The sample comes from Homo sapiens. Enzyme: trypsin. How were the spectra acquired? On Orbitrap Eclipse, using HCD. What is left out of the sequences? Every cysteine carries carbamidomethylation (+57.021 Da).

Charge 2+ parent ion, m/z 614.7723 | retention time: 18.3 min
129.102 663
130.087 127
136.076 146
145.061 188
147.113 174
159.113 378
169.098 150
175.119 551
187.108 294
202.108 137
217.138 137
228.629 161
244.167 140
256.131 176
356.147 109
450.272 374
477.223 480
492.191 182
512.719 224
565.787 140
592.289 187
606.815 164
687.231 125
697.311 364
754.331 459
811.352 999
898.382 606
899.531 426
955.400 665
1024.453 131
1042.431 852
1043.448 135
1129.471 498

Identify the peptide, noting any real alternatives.
1. VSSGSGGGYGGGMR - 99%

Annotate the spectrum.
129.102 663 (?)
130.087 127 (?)
136.076 146 (immonium Y)
145.061 188 (int SG)
147.113 174 (?)
159.113 378 (a2)
169.098 150 (b2-H2O)
175.119 551 (y1)
187.108 294 (b2)
202.108 137 (?)
217.138 137 (?)
228.629 161 (?)
244.167 140 (?)
256.131 176 (b3-H2O)
356.147 109 (?)
450.272 374 (?)
477.223 480 (y5)
492.191 182 (?)
512.719 224 (y12-H2O^2)
565.787 140 (?)
592.289 187 (?)
606.815 164 (?)
687.231 125 (?)
697.311 364 (y7)
754.331 459 (y8)
811.352 999 (y9)
898.382 606 (y10)
899.531 426 (?)
955.400 665 (y11)
1024.453 131 (?)
1042.431 852 (y12)
1043.448 135 (?)
1129.471 498 (y13)

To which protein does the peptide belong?
Keratin, type I cytoskeletal 15 (KRT15, P19012), residues 52 to 65.

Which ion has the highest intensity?
At m/z 811.352 the ion is y9, which denotes the last 9 residues (GGGYGGGMR), charge 1+.

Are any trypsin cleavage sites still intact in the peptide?
None were missed.

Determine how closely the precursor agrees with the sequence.
Computed m/z 614.7724, giving -0.2 ppm error.